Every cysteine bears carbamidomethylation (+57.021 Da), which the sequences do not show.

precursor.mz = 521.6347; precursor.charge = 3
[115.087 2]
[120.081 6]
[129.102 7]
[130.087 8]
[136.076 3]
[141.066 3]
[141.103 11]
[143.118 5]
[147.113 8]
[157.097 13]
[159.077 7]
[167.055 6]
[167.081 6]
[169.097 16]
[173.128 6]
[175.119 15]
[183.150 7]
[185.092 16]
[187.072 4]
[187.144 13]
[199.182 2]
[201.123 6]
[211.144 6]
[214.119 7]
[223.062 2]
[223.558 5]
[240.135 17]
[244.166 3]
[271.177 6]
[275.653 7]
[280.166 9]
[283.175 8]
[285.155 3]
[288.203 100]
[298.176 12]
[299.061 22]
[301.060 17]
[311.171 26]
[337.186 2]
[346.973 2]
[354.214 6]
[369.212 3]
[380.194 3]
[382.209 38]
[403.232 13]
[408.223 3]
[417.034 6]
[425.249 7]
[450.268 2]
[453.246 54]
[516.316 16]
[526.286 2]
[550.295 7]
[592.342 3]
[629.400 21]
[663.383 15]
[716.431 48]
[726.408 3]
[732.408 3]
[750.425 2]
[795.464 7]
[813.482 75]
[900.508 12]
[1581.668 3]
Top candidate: APAAAAPLSPSLIDLR
Probability: 0.98
Competing matches: n/a
Modified residues: none
Formula: C70H119N19O21
Monoisotopic mass: 1561.8828 Da
Error: -0.3 ppm
Share of listed intensity explained: 78%
Bonds covered: 14 of 15
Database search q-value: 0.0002
Neutral mass: 1561.882 Da
Residues the ladder does not order: A1-P2
Assigned peaks:
141.103 a2
157.097 internal SP-CO
167.081 internal SP-H2O
169.097 b2
173.128 internal LS-CO
175.119 y1
183.150 internal PL-CO
185.092 internal SP
201.123 internal LS
211.144 internal PL
214.119 internal AAA
240.135 b3
271.177 y2-NH3
280.166 internal PLS-H2O
283.175 a4
285.155 internal AAAA
288.203 y2
298.176 internal PLS
311.171 b4
354.214 a5
369.212 internal APLS
382.209 b5
403.232 y3
425.249 a6
453.246 b6
516.316 y4
526.286 internal PSLID
550.295 b7
629.400 y5
663.383 b8
716.431 y6
732.408 b9-H2O
813.482 y7
900.508 y8

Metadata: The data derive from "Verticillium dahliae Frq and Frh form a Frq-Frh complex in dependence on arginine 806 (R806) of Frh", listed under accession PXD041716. The sample under study is from Verticillium dahliae JR2. Recorded for this sample: strain: JR2; material: mycelium; medium: simulated xylem medium; time: 2 days; extract: GFP pull-down eluate. The digest was prepared with trypsin. The data come from Q Exactive HF. Fragment m/z values are singly charged equivalents where a charge could be assigned, and as recorded otherwise.